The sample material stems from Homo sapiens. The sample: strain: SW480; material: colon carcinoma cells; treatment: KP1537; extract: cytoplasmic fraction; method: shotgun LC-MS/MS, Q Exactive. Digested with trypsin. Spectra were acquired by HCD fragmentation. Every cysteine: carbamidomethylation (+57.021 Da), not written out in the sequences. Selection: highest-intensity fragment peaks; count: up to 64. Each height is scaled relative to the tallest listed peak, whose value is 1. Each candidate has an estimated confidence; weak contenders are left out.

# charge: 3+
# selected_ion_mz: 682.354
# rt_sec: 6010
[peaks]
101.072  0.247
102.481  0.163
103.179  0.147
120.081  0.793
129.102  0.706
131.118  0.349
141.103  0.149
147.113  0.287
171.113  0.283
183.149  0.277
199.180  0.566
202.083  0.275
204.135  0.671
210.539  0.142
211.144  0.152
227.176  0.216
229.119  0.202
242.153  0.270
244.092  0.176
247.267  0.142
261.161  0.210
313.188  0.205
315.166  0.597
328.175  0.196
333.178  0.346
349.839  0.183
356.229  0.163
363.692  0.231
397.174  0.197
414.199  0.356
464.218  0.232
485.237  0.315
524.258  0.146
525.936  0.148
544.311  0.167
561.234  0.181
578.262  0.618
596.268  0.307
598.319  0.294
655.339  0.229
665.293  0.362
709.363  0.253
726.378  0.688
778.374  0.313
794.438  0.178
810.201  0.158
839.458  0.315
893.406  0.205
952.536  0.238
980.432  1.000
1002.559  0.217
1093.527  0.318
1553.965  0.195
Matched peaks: {"imm. Q": 101.072, "y1-H2O": 129.102, "y1": 147.113, "GL internal": 171.113, "LL-CO internal": 199.180, "SN internal": 202.083, "y2": 204.135, "LL internal": 227.176, "DL internal": 229.119, "b2": 242.153, "QN(+0.98) internal": 244.092, "LQA internal": 313.188, "y3-H2O": 315.166, "y3": 333.178, "b4-NH3": 397.174, "b4": 414.199, "y4": 464.218, "y5-NH3": 561.234, "y5": 578.262, "b6": 655.339, "y6": 665.293, "b7": 726.378, "y7": 778.374, "b8": 839.458, "y8": 893.406, "b9": 952.536, "y9": 980.432, "y10": 1093.527}
Candidate sequences:
- LQN(+0.98)GLQALLISDLSNMEGK: fairly confident, 85%
Modifications: deamidation on N3
Formula: C87H149N23O31S
Calculated mass: 2044.0511 Da
Share of listed intensity explained: 64%
Cleavages seen: 15 of 18
Protein: Nardilysin (NRDC, O43847)
Residues: 118-136
Precursor neutral mass: 2044.040 Da